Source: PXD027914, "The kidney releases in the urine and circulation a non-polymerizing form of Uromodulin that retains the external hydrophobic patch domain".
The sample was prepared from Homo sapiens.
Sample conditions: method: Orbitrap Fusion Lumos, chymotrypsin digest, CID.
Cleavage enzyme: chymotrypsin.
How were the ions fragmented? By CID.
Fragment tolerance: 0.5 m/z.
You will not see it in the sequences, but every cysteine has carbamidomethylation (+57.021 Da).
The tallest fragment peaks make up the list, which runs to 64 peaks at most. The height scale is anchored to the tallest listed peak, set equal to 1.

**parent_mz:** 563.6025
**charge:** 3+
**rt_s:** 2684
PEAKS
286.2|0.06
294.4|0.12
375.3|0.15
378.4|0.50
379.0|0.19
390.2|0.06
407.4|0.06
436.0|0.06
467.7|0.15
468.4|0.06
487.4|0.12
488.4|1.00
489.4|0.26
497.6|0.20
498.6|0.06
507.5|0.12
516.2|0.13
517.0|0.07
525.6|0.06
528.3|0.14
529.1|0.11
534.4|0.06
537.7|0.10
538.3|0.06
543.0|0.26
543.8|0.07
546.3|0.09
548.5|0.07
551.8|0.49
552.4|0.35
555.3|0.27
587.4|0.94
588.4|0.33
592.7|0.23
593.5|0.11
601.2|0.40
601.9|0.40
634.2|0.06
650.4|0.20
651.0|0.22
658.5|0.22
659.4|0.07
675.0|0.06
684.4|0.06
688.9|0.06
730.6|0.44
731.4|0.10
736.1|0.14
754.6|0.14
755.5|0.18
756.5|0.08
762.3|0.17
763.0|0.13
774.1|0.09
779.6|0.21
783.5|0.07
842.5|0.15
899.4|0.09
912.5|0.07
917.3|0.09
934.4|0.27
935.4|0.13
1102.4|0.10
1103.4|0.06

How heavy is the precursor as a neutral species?
M = (m/z − 1.00728) × 3 = 1687.786 Da.

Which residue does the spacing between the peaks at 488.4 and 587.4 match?
For a gap of 99.0, the match is valine (V), with residue mass 99.1.

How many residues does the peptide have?
15 amino acid residues.

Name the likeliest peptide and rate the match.
DNCDEGKDPAVIRSL
How sure: confident, 99%

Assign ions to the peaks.
375.3 (y3); 488.4 (y4); 587.4 (y5); 294.4 (y5^2+); 658.5 (y6); 755.5 (y7); 378.4 (y7^2+); 436.0 (y8^2+); 528.3 (y10^2+); 650.4 (y12^2+); 730.6 (y13^2+); 390.2 (b3); 634.2 (b5); 934.4 (b8); 467.7 (b8^2+); 516.2 (b9^2+); 1102.4 (b10); 551.8 (b10^2+); 601.2 (b11^2+); 736.1 (b13^2+); 779.6 (b14^2+); 917.3 (b8-17); 489.4 (y4 iso1); 588.4 (y5 iso1); 659.4 (y6 iso1); 756.5 (y7 iso1); 935.4 (b8 iso1); 1103.4 (b10 iso1)